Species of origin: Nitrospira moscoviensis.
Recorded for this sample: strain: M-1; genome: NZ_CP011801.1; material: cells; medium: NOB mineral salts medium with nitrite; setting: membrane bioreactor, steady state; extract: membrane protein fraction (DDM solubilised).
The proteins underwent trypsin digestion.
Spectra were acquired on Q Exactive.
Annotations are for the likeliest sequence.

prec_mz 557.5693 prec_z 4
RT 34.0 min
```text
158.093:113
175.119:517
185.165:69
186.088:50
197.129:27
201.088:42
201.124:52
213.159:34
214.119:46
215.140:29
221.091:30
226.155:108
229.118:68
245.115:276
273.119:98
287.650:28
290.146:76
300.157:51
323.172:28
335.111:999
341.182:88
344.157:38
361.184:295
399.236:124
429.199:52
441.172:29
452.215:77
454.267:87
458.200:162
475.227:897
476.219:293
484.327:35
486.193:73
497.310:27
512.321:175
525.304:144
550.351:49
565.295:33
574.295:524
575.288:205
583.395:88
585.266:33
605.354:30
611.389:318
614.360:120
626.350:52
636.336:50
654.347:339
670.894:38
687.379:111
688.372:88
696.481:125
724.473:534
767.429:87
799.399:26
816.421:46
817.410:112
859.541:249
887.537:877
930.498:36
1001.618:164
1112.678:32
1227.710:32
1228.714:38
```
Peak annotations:
475.227: y4
887.537: b7
724.473: b6
574.295: y5
175.119: y1
654.347: internal-PKDLAE
611.389: b5
361.184: y3
859.541: a7
512.321: b4
458.200: y4-NH3
525.304: internal-PKDLA
696.481: a6
399.236: b3
614.360: b10(2+)
158.093: y1-NH3
687.379: y6
226.155: internal-PK
273.119: y2-NH3
583.395: a5
341.182: internal-PKD
454.267: internal-PKDL
290.146: y2
185.165: internal-IV-CO
229.118: internal-DL
201.124: internal-DL-CO
429.199: internal-DLAE
300.157: internal-DLA
186.088: internal-NA
816.421: y7
214.119: internal-VN
201.088: internal-AE
344.157: y3-NH3
1228.714: b10 13C
484.327: a4
213.159: internal-IV
1112.678: b9
1227.710: b10
605.354: b10-H2O(2+)
287.650: y5(2+)
799.399: y7-NH3
Candidate: RIEIVLYPKDLAEIVNADR
How sure: 0.99
Calculated monoisotopic mass: 2226.2372 Da
Precursor mass error: +4.9 ppm
Cleavages seen: 14 of 18
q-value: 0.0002
Precursor neutral mass: 2226.248 Da